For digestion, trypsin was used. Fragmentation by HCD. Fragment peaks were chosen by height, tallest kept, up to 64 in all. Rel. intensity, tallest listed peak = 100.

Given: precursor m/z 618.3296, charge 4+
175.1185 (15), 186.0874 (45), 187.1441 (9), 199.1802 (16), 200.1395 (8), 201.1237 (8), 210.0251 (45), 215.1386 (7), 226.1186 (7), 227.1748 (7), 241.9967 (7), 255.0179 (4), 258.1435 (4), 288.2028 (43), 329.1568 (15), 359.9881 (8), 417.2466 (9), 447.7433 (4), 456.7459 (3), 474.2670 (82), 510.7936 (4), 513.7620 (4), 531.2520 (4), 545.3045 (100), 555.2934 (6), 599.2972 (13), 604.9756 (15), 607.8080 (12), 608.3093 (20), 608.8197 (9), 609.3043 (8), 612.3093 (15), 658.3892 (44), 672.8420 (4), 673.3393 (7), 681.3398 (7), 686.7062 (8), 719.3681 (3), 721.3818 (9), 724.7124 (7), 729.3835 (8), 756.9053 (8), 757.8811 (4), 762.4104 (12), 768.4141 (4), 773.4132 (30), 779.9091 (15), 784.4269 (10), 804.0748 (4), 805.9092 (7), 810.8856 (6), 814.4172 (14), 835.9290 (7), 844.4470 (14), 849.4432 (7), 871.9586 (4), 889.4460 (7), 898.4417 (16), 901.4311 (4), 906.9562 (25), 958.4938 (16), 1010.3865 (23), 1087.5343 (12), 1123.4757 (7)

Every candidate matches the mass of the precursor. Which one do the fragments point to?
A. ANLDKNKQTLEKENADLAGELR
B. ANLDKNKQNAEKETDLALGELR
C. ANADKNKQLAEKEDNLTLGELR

Which one? A, ANLDKNKQTLEKENADLAGELR. In terms of matched b and y ions, the counts are 22 for A, 14 for B and 6 for C.

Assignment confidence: 99%
Peak identities: 175.1185 (y1), 186.0874 (b2), 187.1441 (int TL-CO), 215.1386 (int TL), 258.1435 (int EK), 288.2028 (y2), 417.2466 (y3), 447.7433 (b8-H2O++), 456.7459 (b8++), 474.2670 (y4), 545.3045 (y5), 555.2934 (b10-NH3++), 604.9756 (b16+++), 658.3892 (y6), 672.8420 (y12++), 724.7124 (y19+++), 729.3835 (y13++), 756.9053 (b13++), 762.4104 (y20+++), 773.4132 (y7), 779.9091 (y14++), 784.4269 (b7), 844.4470 (y8), 849.4432 (b15++), 898.4417 (b16-NH3++), 906.9562 (b16++), 958.4938 (y9), 1087.5343 (y10)